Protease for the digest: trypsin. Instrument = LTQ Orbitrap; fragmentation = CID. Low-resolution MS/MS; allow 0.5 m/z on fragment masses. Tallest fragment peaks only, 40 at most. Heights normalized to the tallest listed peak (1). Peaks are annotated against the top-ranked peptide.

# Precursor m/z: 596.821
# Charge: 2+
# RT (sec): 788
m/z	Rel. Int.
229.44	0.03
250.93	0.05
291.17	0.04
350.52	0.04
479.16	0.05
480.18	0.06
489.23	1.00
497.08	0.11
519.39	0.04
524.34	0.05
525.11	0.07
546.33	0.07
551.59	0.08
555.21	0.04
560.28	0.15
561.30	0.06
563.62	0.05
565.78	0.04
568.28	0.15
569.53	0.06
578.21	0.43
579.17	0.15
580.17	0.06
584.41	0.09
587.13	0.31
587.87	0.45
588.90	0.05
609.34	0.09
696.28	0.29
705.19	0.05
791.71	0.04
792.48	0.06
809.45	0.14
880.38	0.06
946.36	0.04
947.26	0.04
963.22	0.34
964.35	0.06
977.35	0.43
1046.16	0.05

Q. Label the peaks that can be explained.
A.
489.23 y9++
587.87 precursor-H2O++
977.35 y9
696.28 y6
809.45 y7
497.08 b5
609.34 y5
584.41 b6
546.33 y10++
880.38 y8
479.16 b5-H2O
947.26 b9

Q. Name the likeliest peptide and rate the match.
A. TNPALSPEHVK [0.99]

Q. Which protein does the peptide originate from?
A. Type II and III secretion system protein (Amuc_1638, B2UM14), residues 141 to 151.

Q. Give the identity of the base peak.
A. The signal at m/z 489.23 is annotated y9++: the last 9 residues (PALSPEHVK), charge 2+.